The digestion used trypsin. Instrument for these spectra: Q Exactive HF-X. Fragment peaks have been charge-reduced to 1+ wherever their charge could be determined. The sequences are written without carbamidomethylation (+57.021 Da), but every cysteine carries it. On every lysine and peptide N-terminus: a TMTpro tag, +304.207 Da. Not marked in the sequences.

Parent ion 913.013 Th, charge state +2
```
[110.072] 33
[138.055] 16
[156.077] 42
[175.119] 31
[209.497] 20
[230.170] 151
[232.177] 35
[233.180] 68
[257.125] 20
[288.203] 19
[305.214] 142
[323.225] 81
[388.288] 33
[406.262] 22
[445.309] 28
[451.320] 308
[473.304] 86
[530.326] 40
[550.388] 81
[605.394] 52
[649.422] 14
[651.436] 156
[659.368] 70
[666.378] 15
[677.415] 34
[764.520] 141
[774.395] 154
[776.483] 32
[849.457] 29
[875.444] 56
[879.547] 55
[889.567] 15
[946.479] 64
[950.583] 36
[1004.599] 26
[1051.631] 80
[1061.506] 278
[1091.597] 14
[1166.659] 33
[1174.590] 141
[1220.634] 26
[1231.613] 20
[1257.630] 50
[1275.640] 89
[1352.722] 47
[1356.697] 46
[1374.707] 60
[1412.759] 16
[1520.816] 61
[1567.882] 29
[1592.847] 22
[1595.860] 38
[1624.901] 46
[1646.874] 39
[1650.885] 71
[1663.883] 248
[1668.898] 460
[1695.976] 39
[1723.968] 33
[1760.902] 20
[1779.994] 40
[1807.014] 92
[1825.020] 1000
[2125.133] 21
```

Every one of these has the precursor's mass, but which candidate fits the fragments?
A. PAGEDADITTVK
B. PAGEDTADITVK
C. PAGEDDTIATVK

Candidate B. Number of matched b and y ions: 13 for A, 19 for B and 13 for C.

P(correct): 99%
Peak annotations: cleaved tag = 305.214, a2 = 445.309, y1 = 451.320, b2 = 473.304, b3 = 530.326, y2 = 550.388, y3 = 651.436, b4 = 659.368, y4 = 764.520, b5 = 774.395, b6 = 875.444, y5 = 879.547, b7 = 946.479, y6 = 950.583, y7 = 1051.631, b8 = 1061.506, y8 = 1166.659, b9 = 1174.590, b10-H2O = 1257.630, b10 = 1275.640, y10 = 1352.722, b11-H2O = 1356.697, b11 = 1374.707, p = 1825.020